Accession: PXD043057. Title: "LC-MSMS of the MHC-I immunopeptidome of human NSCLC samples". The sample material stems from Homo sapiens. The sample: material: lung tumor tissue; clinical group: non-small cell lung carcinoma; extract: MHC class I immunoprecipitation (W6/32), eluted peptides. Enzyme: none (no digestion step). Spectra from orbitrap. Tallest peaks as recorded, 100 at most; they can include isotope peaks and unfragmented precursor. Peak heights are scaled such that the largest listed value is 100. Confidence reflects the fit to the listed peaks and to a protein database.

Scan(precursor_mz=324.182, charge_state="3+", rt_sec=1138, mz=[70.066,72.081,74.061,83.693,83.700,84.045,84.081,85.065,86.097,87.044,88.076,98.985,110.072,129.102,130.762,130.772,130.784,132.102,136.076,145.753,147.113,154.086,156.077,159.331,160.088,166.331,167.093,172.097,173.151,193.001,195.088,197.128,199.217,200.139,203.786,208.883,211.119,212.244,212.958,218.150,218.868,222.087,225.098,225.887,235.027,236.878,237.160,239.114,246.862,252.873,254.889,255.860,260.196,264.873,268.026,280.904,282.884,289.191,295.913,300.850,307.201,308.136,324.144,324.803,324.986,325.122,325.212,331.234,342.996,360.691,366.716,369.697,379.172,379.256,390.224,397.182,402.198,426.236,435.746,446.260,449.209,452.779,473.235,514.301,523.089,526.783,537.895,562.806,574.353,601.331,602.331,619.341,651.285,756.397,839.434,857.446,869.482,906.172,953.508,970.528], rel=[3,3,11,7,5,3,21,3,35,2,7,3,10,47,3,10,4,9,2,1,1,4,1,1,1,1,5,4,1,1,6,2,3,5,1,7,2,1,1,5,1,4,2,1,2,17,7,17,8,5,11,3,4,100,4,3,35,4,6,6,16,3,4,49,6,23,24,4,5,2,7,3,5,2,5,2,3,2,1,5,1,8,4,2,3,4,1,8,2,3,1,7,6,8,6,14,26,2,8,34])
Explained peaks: 132.102 y1 +L, 260.196 y2 +K, 331.234 y3 +A, 446.260 y4 +D, 574.353 y5 +K, 366.716 y7^2 +SA, 869.482 y8 +H, 239.114 b2 +TH, 397.182 b4 +SA, 839.434 b8, 426.236 y8-H2O^2, 308.136 b3-H2O, 379.172 b4-H2O, 74.061 a1, 211.119 a2, 970.528 prec, 402.198 int(SAKD), 84.081 Imm-K-NH3, 86.097 Imm-L/I, 110.072 Imm-H
Call: THSAKDAKL
Confidence in the match: 99%
Other possibilities: -
Modifications: none | Chemical formula: C41H71N13O14 | Bonds covered: 7 of 8 | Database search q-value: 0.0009 | Species: Homo sapiens | Observed mass: 969.524 Da